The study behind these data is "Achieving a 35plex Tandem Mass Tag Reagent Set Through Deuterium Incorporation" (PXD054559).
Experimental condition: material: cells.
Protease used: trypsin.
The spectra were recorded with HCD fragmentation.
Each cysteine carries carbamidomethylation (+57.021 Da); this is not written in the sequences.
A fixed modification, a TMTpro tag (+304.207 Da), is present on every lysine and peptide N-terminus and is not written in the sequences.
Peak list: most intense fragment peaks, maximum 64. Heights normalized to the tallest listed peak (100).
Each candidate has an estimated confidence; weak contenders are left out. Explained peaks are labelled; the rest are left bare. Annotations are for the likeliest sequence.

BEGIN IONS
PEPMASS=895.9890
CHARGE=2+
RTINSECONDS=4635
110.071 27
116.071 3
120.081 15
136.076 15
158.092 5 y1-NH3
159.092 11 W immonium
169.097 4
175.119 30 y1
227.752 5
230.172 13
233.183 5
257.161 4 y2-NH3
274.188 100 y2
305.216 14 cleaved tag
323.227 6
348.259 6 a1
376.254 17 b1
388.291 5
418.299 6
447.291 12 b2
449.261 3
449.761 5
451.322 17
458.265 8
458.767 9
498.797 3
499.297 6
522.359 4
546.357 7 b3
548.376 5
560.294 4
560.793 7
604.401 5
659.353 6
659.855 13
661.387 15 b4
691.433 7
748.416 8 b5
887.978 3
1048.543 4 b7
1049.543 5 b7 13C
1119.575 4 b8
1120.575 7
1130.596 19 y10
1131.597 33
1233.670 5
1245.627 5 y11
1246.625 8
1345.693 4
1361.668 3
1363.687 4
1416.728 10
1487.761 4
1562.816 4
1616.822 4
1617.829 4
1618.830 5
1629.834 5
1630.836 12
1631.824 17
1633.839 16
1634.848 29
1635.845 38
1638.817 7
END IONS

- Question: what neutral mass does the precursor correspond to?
  The neutral mass is 1789.963 Da, from (m/z − 1.00728) × 2.

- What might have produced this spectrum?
  AAVDSWNAIVADVR
Estimated probability: 99%

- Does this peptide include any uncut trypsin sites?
  There are none.

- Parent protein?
  E3 ubiquitin-protein ligase DZIP3 (DZIP3, Q86Y13), residues 907 to 920.